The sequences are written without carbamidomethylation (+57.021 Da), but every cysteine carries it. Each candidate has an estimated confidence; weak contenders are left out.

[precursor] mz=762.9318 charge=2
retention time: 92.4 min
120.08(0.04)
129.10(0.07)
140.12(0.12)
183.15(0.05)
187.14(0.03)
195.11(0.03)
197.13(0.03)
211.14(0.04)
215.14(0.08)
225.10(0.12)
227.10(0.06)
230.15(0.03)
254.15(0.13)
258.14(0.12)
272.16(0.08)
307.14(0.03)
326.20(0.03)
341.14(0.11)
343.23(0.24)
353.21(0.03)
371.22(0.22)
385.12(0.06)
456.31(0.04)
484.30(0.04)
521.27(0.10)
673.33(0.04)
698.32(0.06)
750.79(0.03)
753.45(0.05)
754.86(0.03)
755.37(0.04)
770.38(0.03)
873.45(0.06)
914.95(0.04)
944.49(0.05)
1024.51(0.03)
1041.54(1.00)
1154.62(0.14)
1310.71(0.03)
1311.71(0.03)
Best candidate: LTGVIPASICQLPR
ID confidence: fairly confident, 90%
PTMs: only the fixed ones
Monoisotopic mass: 1523.8494 Da
Bonds covered: 6 of 13
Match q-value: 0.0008
Measured neutral mass: 1523.849 Da
Order taken from the database: L1-T2, S8-R14
Labelled peaks: y7 = 873.45 | y8 = 944.49 | y9 = 1041.54 | y9 2+ = 521.27 | y10 = 1154.62 | y12 = 1310.71 | b2 = 215.14 | b3 = 272.16 | b4 = 371.22 | b5 = 484.30 | y9-NH3 = 1024.51 | b2-H2O = 197.13 | b3-H2O = 254.15 | b4-H2O = 353.21 | a2 = 187.14 | a4 = 343.23 | a5 = 456.31 | int(IP-CO) = 183.15 | int(IP) = 211.14 | int(TGV) = 258.14 | y12 isotope = 1311.71

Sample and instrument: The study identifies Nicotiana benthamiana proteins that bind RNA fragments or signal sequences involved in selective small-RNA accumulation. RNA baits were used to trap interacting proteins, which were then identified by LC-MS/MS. The sample: organism: Nicotiana benthamiana. Proteolytic enzyme: trypsin. Acquisition: HCD on Orbitrap Exploris 480.